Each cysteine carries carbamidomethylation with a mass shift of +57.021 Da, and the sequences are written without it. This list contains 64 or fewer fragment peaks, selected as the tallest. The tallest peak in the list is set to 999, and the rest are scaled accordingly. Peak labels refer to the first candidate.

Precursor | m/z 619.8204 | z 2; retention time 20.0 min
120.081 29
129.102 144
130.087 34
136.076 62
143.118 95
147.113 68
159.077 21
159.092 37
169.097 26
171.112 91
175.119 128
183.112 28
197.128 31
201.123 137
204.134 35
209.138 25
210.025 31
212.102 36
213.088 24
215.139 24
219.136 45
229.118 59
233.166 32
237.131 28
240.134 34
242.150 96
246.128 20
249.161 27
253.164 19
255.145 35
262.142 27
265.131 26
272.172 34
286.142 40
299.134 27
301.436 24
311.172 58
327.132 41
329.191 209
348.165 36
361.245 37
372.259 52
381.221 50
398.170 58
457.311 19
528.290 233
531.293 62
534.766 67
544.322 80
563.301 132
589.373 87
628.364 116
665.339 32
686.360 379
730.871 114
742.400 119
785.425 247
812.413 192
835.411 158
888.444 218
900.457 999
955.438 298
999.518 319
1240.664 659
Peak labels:
129.102	y(1)-18
130.087	y(1)-17
147.113	y(1)
204.134	y(2)
213.088	b(2)
299.134	a(3)
327.132	b(3)
398.170	b(4)
628.364	y(6)
742.400	y(7)
888.444	b(9)-18
Suggested sequence: [Formyl]-SPNAVNPVVEGK
Posterior probability: 0.40
Close rivals: none in contention
Neutral mass: 1237.626 Da

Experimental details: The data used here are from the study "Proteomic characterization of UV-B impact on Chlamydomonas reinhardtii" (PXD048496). Species of origin: Chlamydomonas reinhardtii. Experimental condition: material: cells, membrane-enriched pellet; treatment: control (UV-B blocked); time: 16 h; medium: High Salt Medium. Proteins were subjected to digestion with trypsin. The peptides were measured on Q Exactive HF.